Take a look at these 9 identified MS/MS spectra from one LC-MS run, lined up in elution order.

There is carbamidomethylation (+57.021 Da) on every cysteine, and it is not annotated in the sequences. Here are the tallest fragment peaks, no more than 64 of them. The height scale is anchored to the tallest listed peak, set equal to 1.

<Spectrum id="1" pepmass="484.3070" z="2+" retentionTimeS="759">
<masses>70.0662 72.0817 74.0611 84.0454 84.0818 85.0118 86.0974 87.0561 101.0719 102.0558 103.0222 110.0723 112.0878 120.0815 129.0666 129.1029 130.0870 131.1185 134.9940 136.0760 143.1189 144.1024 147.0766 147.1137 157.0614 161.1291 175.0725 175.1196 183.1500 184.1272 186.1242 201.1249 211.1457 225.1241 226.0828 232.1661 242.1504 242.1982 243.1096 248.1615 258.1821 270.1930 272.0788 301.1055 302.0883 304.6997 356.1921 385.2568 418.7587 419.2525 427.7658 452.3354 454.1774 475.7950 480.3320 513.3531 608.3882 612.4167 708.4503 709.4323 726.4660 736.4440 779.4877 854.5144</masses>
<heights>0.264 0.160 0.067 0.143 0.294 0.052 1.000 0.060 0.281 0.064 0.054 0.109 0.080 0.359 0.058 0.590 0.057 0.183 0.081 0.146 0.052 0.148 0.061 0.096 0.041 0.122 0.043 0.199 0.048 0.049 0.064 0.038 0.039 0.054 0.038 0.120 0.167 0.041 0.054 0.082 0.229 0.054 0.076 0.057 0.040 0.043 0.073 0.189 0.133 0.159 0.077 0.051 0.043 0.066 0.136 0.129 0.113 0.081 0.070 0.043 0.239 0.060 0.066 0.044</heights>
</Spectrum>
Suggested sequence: IQNVKPLR - very strong
Interpreted peaks: P immonium (70.07), V immonium (72.08), Q-NH3 immonium (84.05), K-NH3 immonium (84.08), L/I immonium (86.10), N immonium (87.06), Q immonium (101.07), R-NH3 immonium (112.09), y1 (175.12), b2-NH3 (225.12), b2 (242.15), y2-H2O (270.19), b3 (356.19), y3 (385.26), y7-NH3++ (419.25), y7++ (427.77), precursor-NH3++ (475.80), y4 (513.35), y5 (612.42), y6-NH3 (709.43), y6 (726.47), y7 (854.51)

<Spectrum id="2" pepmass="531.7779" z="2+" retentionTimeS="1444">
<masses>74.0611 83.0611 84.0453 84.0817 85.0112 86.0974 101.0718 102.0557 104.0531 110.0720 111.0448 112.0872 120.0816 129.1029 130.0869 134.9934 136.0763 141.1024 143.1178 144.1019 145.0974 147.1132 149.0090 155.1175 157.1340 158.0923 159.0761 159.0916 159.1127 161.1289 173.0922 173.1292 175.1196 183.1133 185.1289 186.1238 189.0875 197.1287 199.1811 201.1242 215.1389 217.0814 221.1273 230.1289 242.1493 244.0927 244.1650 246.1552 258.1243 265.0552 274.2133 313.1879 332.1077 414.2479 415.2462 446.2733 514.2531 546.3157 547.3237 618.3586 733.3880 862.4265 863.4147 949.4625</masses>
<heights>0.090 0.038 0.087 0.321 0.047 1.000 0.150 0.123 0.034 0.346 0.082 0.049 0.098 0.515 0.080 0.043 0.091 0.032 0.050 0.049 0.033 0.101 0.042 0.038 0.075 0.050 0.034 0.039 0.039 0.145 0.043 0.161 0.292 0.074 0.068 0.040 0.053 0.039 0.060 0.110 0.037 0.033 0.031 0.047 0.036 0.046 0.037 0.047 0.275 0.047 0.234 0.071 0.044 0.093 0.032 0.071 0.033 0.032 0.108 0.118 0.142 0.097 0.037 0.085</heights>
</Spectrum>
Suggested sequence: LSEDATTVAR - very strong
Interpreted peaks: T immonium (74.06), E-H2O immonium (84.05), L/I immonium (86.10), E immonium (102.06), R-NH3 immonium (112.09), y1-NH3 (158.09), a2 (173.13), y1 (175.12), b2-H2O (183.11), b2 (201.12), y2 (246.16), internal-SED (332.11), y4 (446.27), y5 (547.32), y6 (618.36), y7 (733.39), y8 (862.43), y9 (949.46)

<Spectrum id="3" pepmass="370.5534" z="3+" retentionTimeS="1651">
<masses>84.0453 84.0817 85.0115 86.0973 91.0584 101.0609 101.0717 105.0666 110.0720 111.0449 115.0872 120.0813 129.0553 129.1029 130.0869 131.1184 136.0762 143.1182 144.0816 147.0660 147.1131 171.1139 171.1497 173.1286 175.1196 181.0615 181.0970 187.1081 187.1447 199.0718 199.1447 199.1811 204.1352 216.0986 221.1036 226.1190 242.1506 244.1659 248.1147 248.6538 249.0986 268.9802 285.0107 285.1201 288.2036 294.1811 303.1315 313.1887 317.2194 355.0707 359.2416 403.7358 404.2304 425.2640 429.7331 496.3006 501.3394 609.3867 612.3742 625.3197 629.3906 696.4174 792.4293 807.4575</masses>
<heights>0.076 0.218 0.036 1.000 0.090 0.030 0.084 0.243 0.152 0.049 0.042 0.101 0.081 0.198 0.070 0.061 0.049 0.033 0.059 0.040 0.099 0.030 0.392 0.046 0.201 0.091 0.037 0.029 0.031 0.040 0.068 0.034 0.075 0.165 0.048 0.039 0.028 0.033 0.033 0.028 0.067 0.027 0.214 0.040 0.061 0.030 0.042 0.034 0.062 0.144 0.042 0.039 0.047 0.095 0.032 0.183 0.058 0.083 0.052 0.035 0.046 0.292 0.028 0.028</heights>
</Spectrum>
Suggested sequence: VVSQSLAHLR - very strong
Interpreted peaks: Q-NH3 immonium (84.05), L/I immonium (86.10), Q immonium (101.07), H immonium (110.07), a2 (171.15), y1 (175.12), internal-VS (187.11), b2 (199.14), internal-SQ (216.10), y4++ (248.65), internal-SQS-H2O (285.12), y2 (288.20), internal-SQS (303.13), y7-H2O++ (403.74), y7-NH3++ (404.23), y3 (425.26), y4 (496.30), y5 (609.39), y6 (696.42), y7-NH3 (807.46)

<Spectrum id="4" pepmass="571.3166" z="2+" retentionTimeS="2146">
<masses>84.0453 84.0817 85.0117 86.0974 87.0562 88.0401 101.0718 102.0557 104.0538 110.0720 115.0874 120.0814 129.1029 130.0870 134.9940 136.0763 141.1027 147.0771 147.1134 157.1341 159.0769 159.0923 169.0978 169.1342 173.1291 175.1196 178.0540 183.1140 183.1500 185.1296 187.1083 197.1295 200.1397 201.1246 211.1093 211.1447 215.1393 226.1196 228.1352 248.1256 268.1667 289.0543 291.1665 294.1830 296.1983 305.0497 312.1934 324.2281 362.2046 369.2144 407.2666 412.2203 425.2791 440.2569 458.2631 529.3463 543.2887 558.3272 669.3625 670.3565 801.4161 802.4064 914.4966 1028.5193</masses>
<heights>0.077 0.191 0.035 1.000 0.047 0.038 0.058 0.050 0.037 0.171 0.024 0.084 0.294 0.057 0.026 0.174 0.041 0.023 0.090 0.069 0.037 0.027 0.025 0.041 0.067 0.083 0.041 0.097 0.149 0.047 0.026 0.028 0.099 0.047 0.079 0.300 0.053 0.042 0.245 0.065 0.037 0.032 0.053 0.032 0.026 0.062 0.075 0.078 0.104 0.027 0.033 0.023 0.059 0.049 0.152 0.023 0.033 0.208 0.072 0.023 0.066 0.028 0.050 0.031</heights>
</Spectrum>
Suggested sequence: INLDQPVAGSK - very strong
Interpreted peaks: Q-NH3 immonium (84.05), K-NH3 immonium (84.08), L/I immonium (86.10), N immonium (87.06), D immonium (88.04), Q immonium (101.07), y1-H2O (129.10), y1-NH3 (130.09), y1 (147.11), a2 (200.14), b2-NH3 (211.11), b2 (228.14), internal-PVA (268.17), y3 (291.17), y4 (362.20), internal-PVAGS (412.22), y6 (558.33), y7-NH3 (669.36), y8 (801.42), y9 (914.50)

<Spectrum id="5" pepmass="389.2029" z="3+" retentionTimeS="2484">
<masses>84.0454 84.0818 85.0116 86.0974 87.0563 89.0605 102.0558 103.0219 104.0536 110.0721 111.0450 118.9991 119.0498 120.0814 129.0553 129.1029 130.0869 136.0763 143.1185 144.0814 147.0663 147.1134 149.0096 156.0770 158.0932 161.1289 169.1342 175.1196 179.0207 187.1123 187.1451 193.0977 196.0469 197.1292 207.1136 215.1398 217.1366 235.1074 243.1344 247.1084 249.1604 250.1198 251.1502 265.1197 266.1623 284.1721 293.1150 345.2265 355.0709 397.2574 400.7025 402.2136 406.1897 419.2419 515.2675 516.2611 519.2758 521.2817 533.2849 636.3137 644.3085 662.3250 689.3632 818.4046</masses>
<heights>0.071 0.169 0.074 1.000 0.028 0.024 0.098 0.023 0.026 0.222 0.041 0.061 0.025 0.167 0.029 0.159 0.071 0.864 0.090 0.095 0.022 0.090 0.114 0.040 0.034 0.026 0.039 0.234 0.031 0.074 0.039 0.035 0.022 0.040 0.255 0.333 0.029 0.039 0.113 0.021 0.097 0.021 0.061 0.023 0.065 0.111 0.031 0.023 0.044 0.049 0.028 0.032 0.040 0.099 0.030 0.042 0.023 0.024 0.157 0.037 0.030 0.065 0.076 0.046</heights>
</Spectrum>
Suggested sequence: AYLEYELHK - very strong
Interpreted peaks: E-H2O immonium (84.05), K-NH3 immonium (84.08), L/I immonium (86.10), E immonium (102.06), H immonium (110.07), y1-H2O (129.10), y1-NH3 (130.09), Y immonium (136.08), y1 (147.11), a2 (207.11), internal-LE-CO (215.14), b2 (235.11), internal-LE (243.13), internal-LH (251.15), internal-EY-CO (265.12), y2-H2O (266.16), y2 (284.17), internal-EY (293.12), y3 (397.26), y6-H2O++ (400.70), y5 (689.36), y6 (818.40)

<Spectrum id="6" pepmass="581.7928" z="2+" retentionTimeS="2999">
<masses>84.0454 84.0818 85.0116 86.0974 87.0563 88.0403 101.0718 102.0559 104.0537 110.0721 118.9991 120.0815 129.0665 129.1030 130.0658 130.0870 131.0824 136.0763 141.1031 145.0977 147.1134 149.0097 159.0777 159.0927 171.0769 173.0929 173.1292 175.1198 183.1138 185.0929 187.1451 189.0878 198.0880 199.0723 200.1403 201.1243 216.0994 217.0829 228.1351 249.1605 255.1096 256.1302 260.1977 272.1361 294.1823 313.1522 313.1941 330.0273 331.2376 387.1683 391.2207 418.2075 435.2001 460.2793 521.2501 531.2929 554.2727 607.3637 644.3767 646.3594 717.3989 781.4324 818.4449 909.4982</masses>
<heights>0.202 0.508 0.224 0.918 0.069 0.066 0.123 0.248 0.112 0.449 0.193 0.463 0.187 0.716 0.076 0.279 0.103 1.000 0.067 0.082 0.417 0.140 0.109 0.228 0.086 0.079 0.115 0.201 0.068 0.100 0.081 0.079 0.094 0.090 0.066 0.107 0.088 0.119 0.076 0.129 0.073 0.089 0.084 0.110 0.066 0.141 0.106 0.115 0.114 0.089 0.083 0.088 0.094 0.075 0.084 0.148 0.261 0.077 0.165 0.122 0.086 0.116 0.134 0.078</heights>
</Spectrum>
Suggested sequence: AGSETAWEALK - very strong
Interpreted peaks: E-H2O immonium (84.05), K-NH3 immonium (84.08), L/I immonium (86.10), a2 (101.07), E immonium (102.06), b2 (129.07), y1-H2O (129.10), y1-NH3 (130.09), y1 (147.11), W immonium (159.09), b3-H2O (198.09), b3 (216.10), y2 (260.20), y3 (331.24), internal-AWE (387.17), y4 (460.28), y5 (646.36), y6 (717.40), y7 (818.44)

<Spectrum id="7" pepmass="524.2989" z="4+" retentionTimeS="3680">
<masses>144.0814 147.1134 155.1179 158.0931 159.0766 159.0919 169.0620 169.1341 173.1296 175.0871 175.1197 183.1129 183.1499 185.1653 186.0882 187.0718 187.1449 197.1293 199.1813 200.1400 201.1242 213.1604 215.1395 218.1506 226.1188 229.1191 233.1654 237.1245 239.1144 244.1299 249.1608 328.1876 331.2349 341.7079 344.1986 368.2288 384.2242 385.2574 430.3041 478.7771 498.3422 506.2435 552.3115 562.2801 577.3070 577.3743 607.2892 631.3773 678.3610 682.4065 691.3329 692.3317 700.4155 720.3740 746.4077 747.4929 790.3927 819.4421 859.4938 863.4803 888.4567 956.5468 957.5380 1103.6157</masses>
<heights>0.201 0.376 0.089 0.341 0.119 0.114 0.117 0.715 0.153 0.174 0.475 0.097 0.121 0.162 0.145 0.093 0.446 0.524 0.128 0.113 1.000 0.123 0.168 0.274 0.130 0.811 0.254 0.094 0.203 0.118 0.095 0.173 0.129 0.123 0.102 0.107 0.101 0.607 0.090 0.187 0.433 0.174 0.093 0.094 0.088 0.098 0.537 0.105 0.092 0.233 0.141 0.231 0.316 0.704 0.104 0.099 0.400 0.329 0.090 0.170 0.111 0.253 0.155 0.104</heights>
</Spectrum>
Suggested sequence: THDKLTVPVFPLDKNLEK - strong
Interpreted peaks: y1 (147.11), b2 (239.11), y8++ (478.78), y9++ (552.31), b5-H2O (577.31), y5 (631.38), b6-H2O (678.36), y6 (746.41), y7 (859.49), y8 (956.55), y9 (1103.62)

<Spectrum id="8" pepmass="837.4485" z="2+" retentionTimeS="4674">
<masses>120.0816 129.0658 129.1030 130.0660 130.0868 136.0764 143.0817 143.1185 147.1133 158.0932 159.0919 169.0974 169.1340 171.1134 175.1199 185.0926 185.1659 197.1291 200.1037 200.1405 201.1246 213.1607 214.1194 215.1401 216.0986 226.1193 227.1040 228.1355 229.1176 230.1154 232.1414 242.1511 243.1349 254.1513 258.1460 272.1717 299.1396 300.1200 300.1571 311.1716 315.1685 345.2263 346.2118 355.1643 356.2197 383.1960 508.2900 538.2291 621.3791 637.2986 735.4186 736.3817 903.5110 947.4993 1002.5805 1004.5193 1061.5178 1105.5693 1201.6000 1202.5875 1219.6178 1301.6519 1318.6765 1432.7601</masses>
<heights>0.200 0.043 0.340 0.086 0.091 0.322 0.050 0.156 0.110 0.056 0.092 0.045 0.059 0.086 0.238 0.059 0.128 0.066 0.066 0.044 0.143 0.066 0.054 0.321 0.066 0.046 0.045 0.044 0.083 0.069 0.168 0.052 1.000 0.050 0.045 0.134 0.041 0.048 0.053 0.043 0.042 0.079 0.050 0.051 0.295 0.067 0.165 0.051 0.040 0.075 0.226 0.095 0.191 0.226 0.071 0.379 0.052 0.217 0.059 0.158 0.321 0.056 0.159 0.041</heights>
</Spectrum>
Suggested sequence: LEIVNTGPDNIYLGR - very strong
Interpreted peaks: Y immonium (136.08), internal-LG-CO (143.12), y1-NH3 (158.09), internal-LG (171.11), y1 (175.12), internal-IV-CO (185.17), internal-NI-CO (200.14), internal-IV (213.16), internal-VN (214.12), a2 (215.14), internal-NT (216.10), internal-NI (228.14), y2 (232.14), b2 (243.13), internal-VNT (315.17), y3 (345.23), b3 (356.22), y4 (508.29), y5 (621.38), y6 (735.42), y8 (947.50), y9 (1004.52), y10 (1105.57), y11-H2O (1201.60), y11-NH3 (1202.59), y11 (1219.62), y12-NH3 (1301.65), y12 (1318.68)

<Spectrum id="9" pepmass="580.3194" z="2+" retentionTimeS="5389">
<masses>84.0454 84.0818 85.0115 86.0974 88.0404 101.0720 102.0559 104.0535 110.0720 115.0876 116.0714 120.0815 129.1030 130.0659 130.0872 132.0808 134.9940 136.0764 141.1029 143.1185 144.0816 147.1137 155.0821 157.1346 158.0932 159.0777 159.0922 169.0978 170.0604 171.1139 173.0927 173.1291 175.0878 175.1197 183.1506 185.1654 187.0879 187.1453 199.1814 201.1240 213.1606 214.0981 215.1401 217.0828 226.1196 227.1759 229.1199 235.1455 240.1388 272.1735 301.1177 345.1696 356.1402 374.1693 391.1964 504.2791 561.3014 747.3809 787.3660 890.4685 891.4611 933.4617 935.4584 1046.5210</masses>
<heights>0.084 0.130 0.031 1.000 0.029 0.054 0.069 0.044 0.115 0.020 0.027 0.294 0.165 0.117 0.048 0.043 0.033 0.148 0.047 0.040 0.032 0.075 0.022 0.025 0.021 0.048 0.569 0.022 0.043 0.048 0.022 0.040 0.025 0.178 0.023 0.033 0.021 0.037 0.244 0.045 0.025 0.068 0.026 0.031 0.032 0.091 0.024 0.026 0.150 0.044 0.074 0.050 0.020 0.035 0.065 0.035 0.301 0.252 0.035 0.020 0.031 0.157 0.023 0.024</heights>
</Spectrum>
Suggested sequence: LLWWGISER - very strong
Interpreted peaks: E-H2O immonium (84.05), L/I immonium (86.10), E immonium (102.06), internal-GI-CO (143.12), y1-NH3 (158.09), W immonium (159.09), internal-GI (171.11), internal-IS-CO (173.13), y1 (175.12), a2 (199.18), internal-IS (201.12), internal-SE (217.08), b2 (227.18), y3-NH3 (374.17), y3 (391.20), y4 (504.28), y5 (561.30), y6 (747.38), y7 (933.46)

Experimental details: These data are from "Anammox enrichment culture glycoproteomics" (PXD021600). The study's record names Candidatus Kuenenia stuttgartensis and Candidatus Brocadia sapporoensis. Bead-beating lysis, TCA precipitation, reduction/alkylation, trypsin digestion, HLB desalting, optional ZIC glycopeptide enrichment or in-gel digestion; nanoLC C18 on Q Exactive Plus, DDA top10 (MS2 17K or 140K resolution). Sample conditions: material: enrichment culture biomass. The proteins were cleaved with trypsin. Fragmentation | HCD.